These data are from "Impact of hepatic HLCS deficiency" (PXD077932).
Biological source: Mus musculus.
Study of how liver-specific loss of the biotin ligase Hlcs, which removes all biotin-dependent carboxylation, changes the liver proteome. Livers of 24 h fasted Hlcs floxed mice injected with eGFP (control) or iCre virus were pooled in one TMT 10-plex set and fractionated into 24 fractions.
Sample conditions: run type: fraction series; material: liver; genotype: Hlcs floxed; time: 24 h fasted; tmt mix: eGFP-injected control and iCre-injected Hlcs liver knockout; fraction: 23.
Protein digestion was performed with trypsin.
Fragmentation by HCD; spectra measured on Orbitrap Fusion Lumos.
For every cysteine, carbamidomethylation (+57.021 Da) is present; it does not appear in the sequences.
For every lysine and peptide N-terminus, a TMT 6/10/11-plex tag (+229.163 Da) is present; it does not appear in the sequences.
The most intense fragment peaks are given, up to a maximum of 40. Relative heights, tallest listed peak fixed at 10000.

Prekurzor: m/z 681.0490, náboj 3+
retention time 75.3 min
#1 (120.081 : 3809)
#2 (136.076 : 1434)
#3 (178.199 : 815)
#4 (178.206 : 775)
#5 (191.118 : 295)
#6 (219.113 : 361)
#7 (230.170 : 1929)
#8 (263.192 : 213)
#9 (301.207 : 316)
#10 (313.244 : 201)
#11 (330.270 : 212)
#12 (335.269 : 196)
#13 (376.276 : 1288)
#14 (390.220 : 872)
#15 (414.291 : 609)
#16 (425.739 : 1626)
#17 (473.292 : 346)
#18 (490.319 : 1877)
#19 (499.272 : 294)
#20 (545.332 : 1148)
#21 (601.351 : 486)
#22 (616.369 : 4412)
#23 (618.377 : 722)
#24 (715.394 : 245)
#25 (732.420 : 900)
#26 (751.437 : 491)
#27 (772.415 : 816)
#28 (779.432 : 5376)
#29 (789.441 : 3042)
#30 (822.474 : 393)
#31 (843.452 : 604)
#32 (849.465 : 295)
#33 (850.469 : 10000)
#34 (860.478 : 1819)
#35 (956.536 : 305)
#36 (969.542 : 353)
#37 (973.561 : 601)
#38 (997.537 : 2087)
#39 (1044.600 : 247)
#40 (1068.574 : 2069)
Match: ALMAYAFALAGNQNK
How sure: 0.99
Mods: only the fixed ones
Chemical formula: C87[13C]8H151N21[15N]2O24S
Theoretical neutral mass: 2040.1232 Da
Precursor error: +1.0 ppm
Explained intensity: 90%
Source protein: Murinoglobulin-1 (Mug1, P28665)
Residues: 1150-1164
Species: Mus musculus
Measured neutral mass: 2040.125 Da
Annotation:
#1 (120.081 : 3809) imm F
#2 (136.076 : 1434) imm Y
#3 (178.199 : 815) unassigned
#4 (178.206 : 775) unassigned
#5 (191.118 : 295) int. AF-CO
#6 (219.113 : 361) int. AF
#7 (230.170 : 1929) tag ion
#8 (263.192 : 213) unassigned
#9 (301.207 : 316) b(1)
#10 (313.244 : 201) unassigned
#11 (330.270 : 212) unassigned
#12 (335.269 : 196) unassigned
#13 (376.276 : 1288) y(1)
#14 (390.220 : 872) unassigned
#15 (414.291 : 609) b(2)
#16 (425.739 : 1626) unassigned
#17 (473.292 : 346) y(2)-NH3
#18 (490.319 : 1877) y(2)
#19 (499.272 : 294) unassigned
#20 (545.332 : 1148) b(3)
#21 (601.351 : 486) y(3)-NH3
#22 (616.369 : 4412) b(4)
#23 (618.377 : 722) y(3)
#24 (715.394 : 245) y(4)-NH3
#25 (732.420 : 900) y(4)
#26 (751.437 : 491) a(5)
#27 (772.415 : 816) y(5)-NH3
#28 (779.432 : 5376) b(5)
#29 (789.441 : 3042) y(5)
#30 (822.474 : 393) a(6)
#31 (843.452 : 604) y(6)-NH3
#32 (849.465 : 295) unassigned
#33 (850.469 : 10000) b(6)
#34 (860.478 : 1819) y(6)
#35 (956.536 : 305) y(7)-NH3
#36 (969.542 : 353) a(7)
#37 (973.561 : 601) y(7)
#38 (997.537 : 2087) b(7)
#39 (1044.600 : 247) y(8)
#40 (1068.574 : 2069) b(8)